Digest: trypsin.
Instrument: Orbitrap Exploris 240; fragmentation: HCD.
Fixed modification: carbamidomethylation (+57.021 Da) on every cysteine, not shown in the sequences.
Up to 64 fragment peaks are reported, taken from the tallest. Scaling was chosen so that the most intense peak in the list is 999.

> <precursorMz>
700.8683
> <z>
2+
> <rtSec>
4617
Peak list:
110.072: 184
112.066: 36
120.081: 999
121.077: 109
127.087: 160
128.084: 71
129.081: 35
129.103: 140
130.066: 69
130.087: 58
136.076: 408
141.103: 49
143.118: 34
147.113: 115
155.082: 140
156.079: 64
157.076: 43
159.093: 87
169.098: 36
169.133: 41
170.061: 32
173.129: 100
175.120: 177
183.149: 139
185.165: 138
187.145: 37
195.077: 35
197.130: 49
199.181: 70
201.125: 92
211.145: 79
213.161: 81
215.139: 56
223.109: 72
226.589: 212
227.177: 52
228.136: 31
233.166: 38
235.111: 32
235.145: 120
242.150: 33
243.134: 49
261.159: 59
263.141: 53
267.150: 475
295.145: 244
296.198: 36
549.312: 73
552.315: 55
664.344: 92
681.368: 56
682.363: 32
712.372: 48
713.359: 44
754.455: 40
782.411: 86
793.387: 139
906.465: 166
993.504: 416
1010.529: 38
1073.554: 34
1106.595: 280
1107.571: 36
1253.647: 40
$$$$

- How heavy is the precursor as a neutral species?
  The expression (m/z − 1.00728) × 2 evaluates to 1399.722 Da.

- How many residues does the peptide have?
  Residue count: 11.

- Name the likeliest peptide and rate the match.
  FFLSLEDNIFR
How sure: 99%
Competing matches: none found

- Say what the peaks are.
  - 175.120: y1
- 549.312: y4
- 664.344: y5
- 793.387: y6
- 906.465: y7
- 993.504: y8
- 1106.595: y9
- 1253.647: y10
- 295.145: b2
- 267.150: a2
- 173.129: int(LS-28)
- 201.125: int(LS)
- 215.139: int(LE-28)
- 228.136: int(NI)
- 233.166: int(FL-28)
- 243.134: int(LE)
- 261.159: int(FL)
- 120.081: imm F

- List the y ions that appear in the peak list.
  y1, y4, y5, y6, y7, y8, y9 and y10.

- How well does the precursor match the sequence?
  The error is +6.0 ppm, given a calculated m/z of 700.8641.